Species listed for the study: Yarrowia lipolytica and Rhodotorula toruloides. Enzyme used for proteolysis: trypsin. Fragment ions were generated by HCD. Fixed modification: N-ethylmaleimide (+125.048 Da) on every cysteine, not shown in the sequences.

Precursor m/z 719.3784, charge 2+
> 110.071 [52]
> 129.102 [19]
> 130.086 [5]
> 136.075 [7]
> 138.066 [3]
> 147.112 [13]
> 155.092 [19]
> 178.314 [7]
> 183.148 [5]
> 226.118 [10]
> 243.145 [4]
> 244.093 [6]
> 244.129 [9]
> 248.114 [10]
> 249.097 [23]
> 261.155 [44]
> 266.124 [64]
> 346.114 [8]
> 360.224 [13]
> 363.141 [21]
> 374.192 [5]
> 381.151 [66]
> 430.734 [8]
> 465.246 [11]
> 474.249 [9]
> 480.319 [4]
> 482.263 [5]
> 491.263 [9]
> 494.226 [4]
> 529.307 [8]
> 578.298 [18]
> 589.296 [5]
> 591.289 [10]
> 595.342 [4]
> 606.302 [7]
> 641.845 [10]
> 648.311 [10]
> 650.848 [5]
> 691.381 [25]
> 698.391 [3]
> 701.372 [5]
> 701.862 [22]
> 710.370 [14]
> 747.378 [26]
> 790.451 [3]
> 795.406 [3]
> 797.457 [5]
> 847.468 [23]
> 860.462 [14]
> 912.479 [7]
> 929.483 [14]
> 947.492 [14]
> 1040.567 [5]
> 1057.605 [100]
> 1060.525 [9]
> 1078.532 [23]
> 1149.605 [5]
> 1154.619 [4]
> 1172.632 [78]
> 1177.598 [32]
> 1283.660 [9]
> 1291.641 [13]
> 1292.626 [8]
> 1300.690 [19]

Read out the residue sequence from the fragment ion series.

Taking the precursor at m/z 719.3784 with its charge of 2+, we get a neutral mass of 1436.742 Da.

From a start of water plus a proton (19.018), the y ions read from the C-terminal end:
y1 147.112: +128.094 = K
y2 261.155: +114.043 = N
y3 360.224: +99.069 = V
y4 491.263: +131.039 = M
y5 578.298: +87.035 = S
y6 691.381: +113.083 = L/I
y7 790.451: +99.070 = V
y8 847.468: +57.017 = G
y10 1057.605: +210.137 = possibly L/I + P
y11 1172.632: +115.027 = D
y12 1300.690: +128.058 = Q
How far from the last y ion to MH+? 137.06 = H

Stepping through the b ions from the N-terminus, beginning from a proton (1.007):
b2 266.124: +265.117 = possibly H + Q
b3 381.151: +115.027 = D
b5 591.289: +210.138 = possibly L/I + P
b6 648.311: +57.022 = G
b7 747.378: +99.067 = V
b8 860.462: +113.084 = L/I
b9 947.492: +87.030 = S
b10 1078.532: +131.040 = M
b11 1177.598: +99.066 = V
b12 1291.641: +114.043 = N
Beyond the last b ion, up to the whole peptide (MH+, less water): 128.10 = K

What the steps support is HQD[gap 210.138]GVLSMVNK; they leave the rest open. L is written for L/I.

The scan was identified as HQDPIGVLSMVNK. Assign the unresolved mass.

210.138 Da is PI, whose residues add up to 210.137.
The peptide's calculated mass is 1436.745 Da.

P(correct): 99%
Assignments:
110.071: imm H
129.102: y_1-H2O
130.086: y_1-NH3
147.112: y_1
243.145: y_2-H2O
244.093: internal-QD
244.129: y_2-NH3
248.114: b_2-H2O
249.097: b_2-NH3
261.155: y_2
266.124: b_2
360.224: y_3
363.141: b_3-H2O
374.192: b_7(2+)
381.151: b_3
430.734: b_8(2+)
465.246: b_9-H2O(2+)
474.249: b_9(2+)
480.319: internal-PIGVL
491.263: y_4
529.307: y_10(2+)
578.298: y_5
591.289: b_5
641.845: y_12-H2O(2+)
648.311: b_6
650.848: y_12(2+)
691.381: y_6
710.370: p-H2O(2+)
747.378: b_7
790.451: y_7
847.468: y_8
860.462: b_8
929.483: b_9-H2O
947.492: b_9
1057.605: y_10
1060.525: b_10-H2O
1078.532: b_10
1149.605: a_11
1154.619: y_11-H2O
1172.632: y_11
1177.598: b_11
1283.660: y_12-NH3
1291.641: b_12
1300.690: y_12